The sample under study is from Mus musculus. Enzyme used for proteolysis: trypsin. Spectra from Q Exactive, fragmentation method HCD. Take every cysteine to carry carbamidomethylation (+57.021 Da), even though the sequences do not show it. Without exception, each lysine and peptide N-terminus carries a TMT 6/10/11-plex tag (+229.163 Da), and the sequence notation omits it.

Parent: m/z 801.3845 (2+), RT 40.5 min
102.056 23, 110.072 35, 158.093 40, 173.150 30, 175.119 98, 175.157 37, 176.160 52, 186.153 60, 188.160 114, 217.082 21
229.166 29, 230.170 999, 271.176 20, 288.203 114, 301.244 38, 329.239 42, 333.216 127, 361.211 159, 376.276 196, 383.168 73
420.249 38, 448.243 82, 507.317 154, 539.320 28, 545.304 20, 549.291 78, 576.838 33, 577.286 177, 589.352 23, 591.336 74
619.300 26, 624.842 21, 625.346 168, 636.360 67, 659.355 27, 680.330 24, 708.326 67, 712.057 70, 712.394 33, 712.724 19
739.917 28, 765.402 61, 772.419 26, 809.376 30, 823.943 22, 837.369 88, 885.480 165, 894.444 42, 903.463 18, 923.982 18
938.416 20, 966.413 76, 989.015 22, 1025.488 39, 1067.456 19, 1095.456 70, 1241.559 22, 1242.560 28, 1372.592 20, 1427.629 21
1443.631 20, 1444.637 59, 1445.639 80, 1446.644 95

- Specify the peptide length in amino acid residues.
  9 amino acid residues.

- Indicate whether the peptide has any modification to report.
  No.

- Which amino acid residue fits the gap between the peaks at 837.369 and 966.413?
  Spacing 129.044 -> glutamate (E), residue mass 129.043.

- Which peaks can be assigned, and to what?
  - y1, 376.276
- y2, 507.317
- y3, 636.360
- y4, 765.402
- y5, 894.444
- y6, 1025.488
- y8, 1241.559
- b1, 361.211
- b2, 448.243
- b3, 577.286
- b4, 708.326
- b5, 837.369
- b6, 966.413
- b7, 1095.456
- a1, 333.216
- a2, 420.249
- a3, 549.291
- a4, 680.330
- a5, 809.376
- a6, 938.416
- a7, 1067.456
- immonium E, 102.056
- intact tag, 230.170
- y8 M+1, 1242.560

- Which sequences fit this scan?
  MSEMEEEMK, probability 0.99